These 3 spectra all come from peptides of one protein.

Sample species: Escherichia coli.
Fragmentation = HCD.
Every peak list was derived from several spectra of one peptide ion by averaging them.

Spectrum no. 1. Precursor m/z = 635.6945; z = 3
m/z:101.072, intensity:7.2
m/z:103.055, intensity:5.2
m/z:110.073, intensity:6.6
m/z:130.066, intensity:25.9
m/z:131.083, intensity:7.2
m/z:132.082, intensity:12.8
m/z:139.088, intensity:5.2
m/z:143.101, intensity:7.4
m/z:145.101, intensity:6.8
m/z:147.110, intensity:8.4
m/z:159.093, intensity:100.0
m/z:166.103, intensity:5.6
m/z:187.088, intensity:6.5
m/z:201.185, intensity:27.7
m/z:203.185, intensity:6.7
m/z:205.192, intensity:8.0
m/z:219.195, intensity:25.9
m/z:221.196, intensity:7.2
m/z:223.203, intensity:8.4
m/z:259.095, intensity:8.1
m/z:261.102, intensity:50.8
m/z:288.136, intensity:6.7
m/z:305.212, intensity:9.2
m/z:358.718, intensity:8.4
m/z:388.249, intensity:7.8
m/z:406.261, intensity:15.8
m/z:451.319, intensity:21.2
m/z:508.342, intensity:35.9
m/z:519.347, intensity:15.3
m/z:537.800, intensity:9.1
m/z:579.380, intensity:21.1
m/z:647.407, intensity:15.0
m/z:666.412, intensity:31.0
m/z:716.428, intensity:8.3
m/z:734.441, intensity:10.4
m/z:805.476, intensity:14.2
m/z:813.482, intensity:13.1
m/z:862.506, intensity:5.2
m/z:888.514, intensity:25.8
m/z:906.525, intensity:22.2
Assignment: (+304.21)-TIQSATWFSAGK(+304.21)
ID confidence: 0.99
Lower-ranked matches: none found
Assignments:
mz,ion
159.093,Imm-W
508.342,y2
666.412,y4
888.514,b6-H2O
906.525,b6
451.319,y1
579.380,y3
406.261,b1
519.347,b2
647.407,b3
805.476,b5
813.482,y5
734.441,b4
305.212,cleaved tag
716.428,b4-H2O
101.072,Imm-Q
288.136,internal-TW

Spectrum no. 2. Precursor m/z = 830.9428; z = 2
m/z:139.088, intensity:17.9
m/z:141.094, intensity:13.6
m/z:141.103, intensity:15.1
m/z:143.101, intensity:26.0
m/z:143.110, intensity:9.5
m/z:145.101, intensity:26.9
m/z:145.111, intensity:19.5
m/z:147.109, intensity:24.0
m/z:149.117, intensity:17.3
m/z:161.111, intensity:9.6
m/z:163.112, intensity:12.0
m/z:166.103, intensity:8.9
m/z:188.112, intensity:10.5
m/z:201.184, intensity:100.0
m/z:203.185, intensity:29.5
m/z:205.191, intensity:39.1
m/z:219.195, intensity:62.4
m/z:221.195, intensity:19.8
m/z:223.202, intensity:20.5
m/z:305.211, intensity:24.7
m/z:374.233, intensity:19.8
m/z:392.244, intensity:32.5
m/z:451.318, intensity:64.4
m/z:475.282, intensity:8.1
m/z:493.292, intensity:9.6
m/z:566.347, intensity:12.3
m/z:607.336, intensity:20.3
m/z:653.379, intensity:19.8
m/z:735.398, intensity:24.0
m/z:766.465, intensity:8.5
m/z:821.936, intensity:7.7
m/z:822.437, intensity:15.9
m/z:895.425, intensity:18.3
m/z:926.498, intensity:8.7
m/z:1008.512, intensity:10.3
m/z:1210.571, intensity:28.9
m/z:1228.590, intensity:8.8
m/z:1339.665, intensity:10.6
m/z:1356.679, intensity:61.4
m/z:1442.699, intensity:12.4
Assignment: (+304.21)-STNQC(+57.02)LSDK(+304.21)
ID confidence: 0.99
Lower-ranked matches: none found
Assignments:
mz,ion
451.318,y1
392.244,b1
1210.571,b8
305.211,cleaved tag
735.398,b4
607.336,b3
653.379,y3
895.425,b5
822.437,p-NH3(2+)
566.347,y2
1008.512,b6
493.292,b2
926.498,y5
766.465,y4
475.282,b2-H2O
821.936,p-H2O(2+)

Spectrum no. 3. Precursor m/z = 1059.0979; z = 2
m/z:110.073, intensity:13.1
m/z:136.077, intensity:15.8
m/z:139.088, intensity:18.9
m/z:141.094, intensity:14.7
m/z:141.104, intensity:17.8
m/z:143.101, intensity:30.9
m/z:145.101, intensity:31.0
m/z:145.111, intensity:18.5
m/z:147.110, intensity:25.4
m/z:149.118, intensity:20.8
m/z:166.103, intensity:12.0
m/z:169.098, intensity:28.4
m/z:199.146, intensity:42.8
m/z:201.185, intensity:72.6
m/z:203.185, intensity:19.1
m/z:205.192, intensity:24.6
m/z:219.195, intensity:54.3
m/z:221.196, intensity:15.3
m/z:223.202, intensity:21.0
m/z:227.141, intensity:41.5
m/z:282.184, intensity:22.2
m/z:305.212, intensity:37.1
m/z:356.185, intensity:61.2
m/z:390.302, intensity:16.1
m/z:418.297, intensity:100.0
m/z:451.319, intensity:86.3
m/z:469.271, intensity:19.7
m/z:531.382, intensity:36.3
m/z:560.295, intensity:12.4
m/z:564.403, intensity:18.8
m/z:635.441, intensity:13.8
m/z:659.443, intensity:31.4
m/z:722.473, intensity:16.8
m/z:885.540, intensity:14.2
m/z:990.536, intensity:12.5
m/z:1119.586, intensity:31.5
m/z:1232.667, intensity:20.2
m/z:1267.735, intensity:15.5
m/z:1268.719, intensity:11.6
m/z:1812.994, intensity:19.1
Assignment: (+304.21)-LLQC(+57.02)GNEIYSAIK(+304.21)
ID confidence: 0.99
Lower-ranked matches: none found
Assignments:
mz,ion
418.297,b1
451.319,y1
305.212,cleaved tag
531.382,b2
1119.586,b7
659.443,b3
1232.667,b8
564.403,y2
722.473,y4
390.302,a1
136.077,Imm-Y
885.540,y5
635.441,y3
990.536,b6

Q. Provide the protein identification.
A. Lipopolysaccharide core heptose(II)-phosphate phosphatase (ais, P45565).

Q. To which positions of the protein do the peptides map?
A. STNQCLSDK (68-76), TIQSATWFSAGK (111-122), LLQCGNEIYSAIK (130-142).

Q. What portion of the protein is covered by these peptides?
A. The peptides include 34 of the 200 residues of the protein (17%).